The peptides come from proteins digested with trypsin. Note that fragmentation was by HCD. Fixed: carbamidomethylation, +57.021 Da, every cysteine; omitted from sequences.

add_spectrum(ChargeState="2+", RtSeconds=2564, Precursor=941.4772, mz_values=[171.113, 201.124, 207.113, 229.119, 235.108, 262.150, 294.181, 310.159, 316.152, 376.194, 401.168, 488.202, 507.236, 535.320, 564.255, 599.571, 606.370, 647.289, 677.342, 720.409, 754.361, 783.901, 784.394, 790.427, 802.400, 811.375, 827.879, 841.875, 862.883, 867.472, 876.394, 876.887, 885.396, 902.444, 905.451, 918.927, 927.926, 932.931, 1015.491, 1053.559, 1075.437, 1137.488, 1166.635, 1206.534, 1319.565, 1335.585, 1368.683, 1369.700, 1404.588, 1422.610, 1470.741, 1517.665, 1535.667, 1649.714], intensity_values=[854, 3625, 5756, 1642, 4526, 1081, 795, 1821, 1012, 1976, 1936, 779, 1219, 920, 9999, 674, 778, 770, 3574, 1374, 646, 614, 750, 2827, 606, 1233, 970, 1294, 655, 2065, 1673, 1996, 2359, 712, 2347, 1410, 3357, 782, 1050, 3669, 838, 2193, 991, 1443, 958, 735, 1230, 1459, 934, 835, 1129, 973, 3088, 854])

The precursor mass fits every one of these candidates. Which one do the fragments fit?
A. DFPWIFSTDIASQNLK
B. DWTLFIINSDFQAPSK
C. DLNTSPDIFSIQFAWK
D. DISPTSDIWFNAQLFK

The answer is DISPTSDIWFNAQLFK, option D. Totals of matched b and y ions: 0 for A, 0 for B, 1 for C and 12 for D.

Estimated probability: 99%
Fragment matches:
ion	m/z
a(2)	201.124
b(2)	229.119
y(2)	294.181
b(3)	316.152
int. PTSD	401.168
y(4)	535.320
y(5)	606.370
y(6)	720.409
y(13) 2+	783.901
b(8)-H2O	811.375
y(7)	867.472
b(9)	1015.491
y(8)	1053.559
y(9)	1166.635
y(11)	1368.683